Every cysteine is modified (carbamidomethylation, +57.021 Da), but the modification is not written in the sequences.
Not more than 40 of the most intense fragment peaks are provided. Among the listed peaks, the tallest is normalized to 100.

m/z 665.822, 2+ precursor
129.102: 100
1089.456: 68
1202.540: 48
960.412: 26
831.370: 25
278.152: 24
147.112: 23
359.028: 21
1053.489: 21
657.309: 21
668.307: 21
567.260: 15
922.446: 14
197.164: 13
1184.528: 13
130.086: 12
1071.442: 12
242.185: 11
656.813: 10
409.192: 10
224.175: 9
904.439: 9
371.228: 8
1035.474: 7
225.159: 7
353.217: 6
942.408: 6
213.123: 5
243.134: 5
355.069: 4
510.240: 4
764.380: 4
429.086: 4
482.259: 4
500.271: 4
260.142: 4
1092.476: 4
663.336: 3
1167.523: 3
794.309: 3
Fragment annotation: {"147.112": "y1 +K", "278.152": "y2 +M", "409.192": "y3 +M", "510.240": "y4 +T", "567.260": "y5 +G", "668.307": "y6 +T", "831.370": "y7 +Y", "960.412": "y8 +E", "1089.456": "y9 +E", "1202.540": "y10 +L", "242.185": "b2 +KL", "371.228": "b3 +E", "500.271": "b4 +E", "663.336": "b5 +Y", "764.380": "b6 +T", "922.446": "b8 +GT", "1053.489": "b9 +M", "1184.528": "b10 +M", "129.102": "y1-18", "130.086": "y1-17", "260.142": "y2-18", "942.408": "y8-18", "1071.442": "y9-18", "224.175": "b2-18", "225.159": "b2-17", "353.217": "b3-18", "482.259": "b4-18", "904.439": "b8-18", "1035.474": "b9-18", "656.813": "prec-18(2+)", "657.309": "prec-17(2+)", "243.134": "int LE"}
Top candidate: KLEEYTGTMMK, probability 99%
Molecular formula: C57H95N13O19S2
Calculated mass: 1329.6309 Da
Matched intensity: 91%
Protein match: Secretagogin (SCGN, O76038)
Species: Homo sapiens
Observed mass: 1329.629 Da
Stretches of unproven order: none

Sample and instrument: Sample: Homo sapiens. The spectra were recorded with HCD fragmentation.